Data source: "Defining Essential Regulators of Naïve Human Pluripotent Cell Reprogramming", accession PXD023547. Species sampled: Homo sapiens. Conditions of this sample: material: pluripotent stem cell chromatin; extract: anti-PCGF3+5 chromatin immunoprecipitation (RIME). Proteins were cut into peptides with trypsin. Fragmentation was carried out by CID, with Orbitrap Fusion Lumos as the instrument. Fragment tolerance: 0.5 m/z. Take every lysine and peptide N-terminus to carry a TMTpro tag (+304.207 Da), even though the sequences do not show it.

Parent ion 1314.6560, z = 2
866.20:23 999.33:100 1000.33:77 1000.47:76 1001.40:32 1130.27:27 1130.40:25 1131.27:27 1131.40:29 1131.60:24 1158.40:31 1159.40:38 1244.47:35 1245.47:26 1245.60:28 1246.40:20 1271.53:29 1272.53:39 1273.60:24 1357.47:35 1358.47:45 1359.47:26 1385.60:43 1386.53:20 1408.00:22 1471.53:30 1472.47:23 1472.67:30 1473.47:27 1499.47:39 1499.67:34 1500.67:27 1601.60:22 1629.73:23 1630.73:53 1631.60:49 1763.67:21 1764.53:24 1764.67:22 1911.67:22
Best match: QQSAFYEILNMPNLNEEQR, fairly high, 90%
Molecular formula: C108[13C]7H179N29[15N]2O37S; Calculated mass: 2627.2974 Da; Intensity explained: 30%; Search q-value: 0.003; Observed mass: 2627.297 Da; Cleavage: one end was not made by the enzyme; Order taken from the database: Q1-F5, Y6-E7, P12-R19
Assignments: 999.33: y8, 1130.27: y9, 1244.47: y10, 1357.47: y11, 866.20: b5, 1158.40: b7, 1271.53: b8, 1629.73: b11, 1000.33: y8 isotope, 1245.47: y10 isotope